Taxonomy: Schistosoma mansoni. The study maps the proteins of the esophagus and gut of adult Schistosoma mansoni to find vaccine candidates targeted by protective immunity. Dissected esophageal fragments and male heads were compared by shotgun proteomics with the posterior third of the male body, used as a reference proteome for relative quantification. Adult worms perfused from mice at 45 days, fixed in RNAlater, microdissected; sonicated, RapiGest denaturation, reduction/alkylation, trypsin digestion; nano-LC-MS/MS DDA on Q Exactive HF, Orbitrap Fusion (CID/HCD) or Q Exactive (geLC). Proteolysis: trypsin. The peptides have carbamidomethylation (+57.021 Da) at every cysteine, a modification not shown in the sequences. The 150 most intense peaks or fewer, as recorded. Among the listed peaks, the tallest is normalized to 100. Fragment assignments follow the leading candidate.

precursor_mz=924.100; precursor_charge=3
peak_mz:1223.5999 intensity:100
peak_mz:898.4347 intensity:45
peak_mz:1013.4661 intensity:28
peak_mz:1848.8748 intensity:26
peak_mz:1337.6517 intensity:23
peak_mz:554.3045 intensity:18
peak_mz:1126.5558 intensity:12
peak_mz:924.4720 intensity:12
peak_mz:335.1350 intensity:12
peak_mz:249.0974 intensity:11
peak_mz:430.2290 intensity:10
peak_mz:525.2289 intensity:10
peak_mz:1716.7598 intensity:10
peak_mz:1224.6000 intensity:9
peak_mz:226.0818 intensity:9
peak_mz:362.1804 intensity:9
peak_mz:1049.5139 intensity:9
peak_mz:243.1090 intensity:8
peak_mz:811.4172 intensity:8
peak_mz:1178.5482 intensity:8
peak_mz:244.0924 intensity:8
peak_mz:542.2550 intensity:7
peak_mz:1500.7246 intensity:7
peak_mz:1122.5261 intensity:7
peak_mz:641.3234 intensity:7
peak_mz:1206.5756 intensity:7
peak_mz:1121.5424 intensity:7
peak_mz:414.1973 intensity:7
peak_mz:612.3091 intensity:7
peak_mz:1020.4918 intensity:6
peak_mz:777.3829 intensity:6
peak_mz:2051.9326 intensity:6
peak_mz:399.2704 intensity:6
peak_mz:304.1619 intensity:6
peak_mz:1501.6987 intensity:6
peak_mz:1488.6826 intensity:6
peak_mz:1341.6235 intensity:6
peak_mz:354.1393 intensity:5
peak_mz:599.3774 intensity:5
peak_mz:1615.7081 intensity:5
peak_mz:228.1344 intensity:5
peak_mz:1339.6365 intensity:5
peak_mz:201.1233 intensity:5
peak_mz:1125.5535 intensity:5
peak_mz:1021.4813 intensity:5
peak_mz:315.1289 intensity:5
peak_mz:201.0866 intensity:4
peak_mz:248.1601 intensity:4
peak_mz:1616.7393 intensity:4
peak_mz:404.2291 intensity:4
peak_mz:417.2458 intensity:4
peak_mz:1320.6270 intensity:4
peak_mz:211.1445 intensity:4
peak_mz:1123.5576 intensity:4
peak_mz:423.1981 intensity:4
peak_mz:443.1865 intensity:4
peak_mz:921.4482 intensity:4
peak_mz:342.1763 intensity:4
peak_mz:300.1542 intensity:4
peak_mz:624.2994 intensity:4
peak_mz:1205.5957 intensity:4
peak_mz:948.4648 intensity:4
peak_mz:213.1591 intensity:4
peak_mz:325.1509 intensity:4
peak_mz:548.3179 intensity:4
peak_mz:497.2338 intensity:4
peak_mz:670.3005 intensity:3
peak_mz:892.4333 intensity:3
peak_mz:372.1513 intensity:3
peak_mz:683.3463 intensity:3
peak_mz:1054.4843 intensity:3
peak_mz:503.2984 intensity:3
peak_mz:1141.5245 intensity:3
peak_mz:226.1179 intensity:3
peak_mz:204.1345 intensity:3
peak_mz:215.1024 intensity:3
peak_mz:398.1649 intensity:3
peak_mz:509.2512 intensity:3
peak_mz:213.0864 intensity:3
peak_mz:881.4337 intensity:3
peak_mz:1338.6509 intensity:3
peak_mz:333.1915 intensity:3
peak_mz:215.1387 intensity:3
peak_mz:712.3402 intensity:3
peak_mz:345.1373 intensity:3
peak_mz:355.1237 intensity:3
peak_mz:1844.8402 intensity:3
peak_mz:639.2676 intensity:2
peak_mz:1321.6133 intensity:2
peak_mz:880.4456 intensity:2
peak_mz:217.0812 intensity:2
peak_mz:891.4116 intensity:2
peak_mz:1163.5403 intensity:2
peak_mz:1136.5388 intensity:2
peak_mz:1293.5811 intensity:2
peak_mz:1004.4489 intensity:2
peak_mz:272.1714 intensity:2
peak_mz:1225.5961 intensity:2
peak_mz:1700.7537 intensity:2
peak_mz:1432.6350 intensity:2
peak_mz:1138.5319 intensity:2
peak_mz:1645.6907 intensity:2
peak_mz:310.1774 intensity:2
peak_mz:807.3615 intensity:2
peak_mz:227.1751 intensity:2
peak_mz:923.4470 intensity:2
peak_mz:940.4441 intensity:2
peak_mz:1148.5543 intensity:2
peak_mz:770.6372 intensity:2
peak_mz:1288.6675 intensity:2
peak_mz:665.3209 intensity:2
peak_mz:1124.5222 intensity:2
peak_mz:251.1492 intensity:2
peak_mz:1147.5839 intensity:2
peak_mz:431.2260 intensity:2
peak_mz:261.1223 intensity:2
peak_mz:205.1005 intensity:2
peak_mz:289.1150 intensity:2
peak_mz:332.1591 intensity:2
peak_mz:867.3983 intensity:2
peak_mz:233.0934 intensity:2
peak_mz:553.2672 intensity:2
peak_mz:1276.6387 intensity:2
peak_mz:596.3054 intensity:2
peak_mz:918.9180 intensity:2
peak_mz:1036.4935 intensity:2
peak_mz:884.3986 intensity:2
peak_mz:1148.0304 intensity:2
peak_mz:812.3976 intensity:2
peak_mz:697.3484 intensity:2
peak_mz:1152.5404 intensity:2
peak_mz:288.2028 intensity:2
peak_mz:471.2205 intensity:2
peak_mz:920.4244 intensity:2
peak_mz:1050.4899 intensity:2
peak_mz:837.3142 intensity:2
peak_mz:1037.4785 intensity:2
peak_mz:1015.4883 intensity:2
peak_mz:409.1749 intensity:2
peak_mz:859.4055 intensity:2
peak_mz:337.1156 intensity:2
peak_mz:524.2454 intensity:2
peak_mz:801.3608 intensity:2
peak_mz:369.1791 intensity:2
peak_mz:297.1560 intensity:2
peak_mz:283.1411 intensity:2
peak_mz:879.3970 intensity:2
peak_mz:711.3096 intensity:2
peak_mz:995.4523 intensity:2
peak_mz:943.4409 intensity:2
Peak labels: {"304.1619": "y2 +ER", "417.2458": "y3 +I", "554.3045": "y4 +H", "683.3463": "y5 +E", "342.1763": "y5++", "811.4172": "y6 +Q", "898.4347": "y7 +S", "1013.4661": "y8 +D", "1126.5558": "y9 +L", "1223.5999": "y10 +P", "612.3091": "y10++", "1337.6517": "y11 +N", "1500.7246": "y12 +Y", "1716.7598": "y14 +TD", "1844.8402": "y16 +GA", "867.3983": "y23+++", "300.1542": "b3 +VAE", "414.1973": "b4 +N", "542.2550": "b5 +Q", "641.3234": "b6 +V", "995.4523": "y8-H2O", "1205.5957": "y10-H2O", "1206.5756": "y10-NH3", "1320.6270": "y11-NH3", "524.2454": "b5-H2O", "525.2289": "b5-NH3", "624.2994": "b6-NH3", "1036.4935": "b11-H2O", "1037.4785": "b11-NH3", "1138.5319": "b12-NH3", "201.0866": "AE internal", "211.1445": "PL internal", "215.1024": "VD internal", "217.0812": "TD internal", "226.0818": "EN-H2O internal", "228.1344": "QV internal", "243.1090": "NQ internal", "244.0924": "EN internal", "251.1492": "HI internal", "315.1289": "AEN internal", "345.1373": "SQE internal", "354.1393": "ENQ-H2O internal", "372.1513": "ENQ internal", "443.1865": "AENQ internal", "471.2205": "ENQV internal", "670.3005": "PLDSQE internal", "1224.6000": "y10 iso1", "1225.5961": "y10 iso2", "1338.6509": "y11 iso1"}
Peptide call: VAENQVVDAGATDYNPLDSQEHIER
Confidence in the match: near certain
PTMs: none | Elemental formula: C116H180N34O45 | Monoisotopic mass: 2769.2842 Da | Share of listed intensity explained: 53% | Bonds covered: 18 of 24 | Neutral mass: 2769.278 Da